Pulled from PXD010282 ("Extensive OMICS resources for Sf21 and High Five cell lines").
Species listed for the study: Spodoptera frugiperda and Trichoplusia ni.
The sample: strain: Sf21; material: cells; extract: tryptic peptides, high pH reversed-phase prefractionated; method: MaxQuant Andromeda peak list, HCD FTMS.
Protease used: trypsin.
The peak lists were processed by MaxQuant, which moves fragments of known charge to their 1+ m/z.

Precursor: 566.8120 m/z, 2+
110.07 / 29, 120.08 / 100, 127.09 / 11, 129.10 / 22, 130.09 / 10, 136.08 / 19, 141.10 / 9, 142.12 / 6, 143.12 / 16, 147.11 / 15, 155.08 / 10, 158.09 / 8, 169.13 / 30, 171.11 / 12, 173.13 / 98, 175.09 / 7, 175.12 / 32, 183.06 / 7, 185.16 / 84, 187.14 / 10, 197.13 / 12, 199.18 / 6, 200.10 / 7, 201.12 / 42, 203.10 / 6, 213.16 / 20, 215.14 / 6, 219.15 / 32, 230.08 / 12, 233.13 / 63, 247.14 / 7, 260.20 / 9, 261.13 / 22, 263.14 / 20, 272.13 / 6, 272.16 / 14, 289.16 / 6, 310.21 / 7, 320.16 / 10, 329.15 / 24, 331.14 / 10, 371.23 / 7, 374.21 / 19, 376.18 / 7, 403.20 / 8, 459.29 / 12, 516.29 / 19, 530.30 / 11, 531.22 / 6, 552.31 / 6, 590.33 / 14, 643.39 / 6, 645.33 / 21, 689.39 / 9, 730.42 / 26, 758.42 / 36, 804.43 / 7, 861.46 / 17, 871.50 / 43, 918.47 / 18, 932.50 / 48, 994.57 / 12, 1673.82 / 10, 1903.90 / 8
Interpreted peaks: 158.09 -> y1-NH3, 173.13 -> a2, 175.12 -> y1, 201.12 -> b2, 272.13 -> y2-NH3, 272.16 -> b3, 289.16 -> y2, 403.20 -> b4, 516.29 -> y9 2+, 530.30 -> y4, 643.39 -> y5, 730.42 -> y6, 861.46 -> y7, 932.50 -> y8
Potential peptides:
1. TVAMSLLQNR - 99%
Mods: none; Elemental formula: C47H85N15O15S; Monoisotopic mass: 1131.6070 Da; Intensity explained: 27%; Bond coverage: 8 of 9; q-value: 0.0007; Species: Spodoptera frugiperda; Neutral mass: 1131.609 Da